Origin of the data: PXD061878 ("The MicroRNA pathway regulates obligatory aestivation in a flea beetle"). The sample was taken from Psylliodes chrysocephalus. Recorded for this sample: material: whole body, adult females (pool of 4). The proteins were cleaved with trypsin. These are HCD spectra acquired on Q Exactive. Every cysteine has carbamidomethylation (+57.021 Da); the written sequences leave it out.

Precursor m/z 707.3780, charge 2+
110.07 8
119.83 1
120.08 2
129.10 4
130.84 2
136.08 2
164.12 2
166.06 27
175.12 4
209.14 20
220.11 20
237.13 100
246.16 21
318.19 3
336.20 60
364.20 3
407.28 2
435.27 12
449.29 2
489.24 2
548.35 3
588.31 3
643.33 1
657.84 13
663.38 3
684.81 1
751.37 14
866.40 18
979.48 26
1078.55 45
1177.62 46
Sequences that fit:
1. VHVVIDYVQDAR	0.99
Precursor error: +0.2 ppm; Share of listed intensity explained: 87%; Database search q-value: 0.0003; Protein: Staphylococcal nuclease domain-containing protein 1 (PSYICH_LOCUS7864, A0A9P0CYG5)
Annotated peaks: 175.12 (y(1)), 246.16 (y(2)), 489.24 (y(4)), 588.31 (y(5)), 751.37 (y(6)), 866.40 (y(7)), 979.48 (y(8)), 1078.55 (y(9)), 1177.62 (y(10)), 657.84 (y(11)(2+)), 237.13 (b(2)), 336.20 (b(3)), 435.27 (b(4)), 548.35 (b(5)), 663.38 (b(6)), 318.19 (b(3)-H2O), 209.14 (a(2)), 407.28 (a(4)), 449.29 (HVVI internal), 110.07 (imm(H)), 136.08 (imm(Y))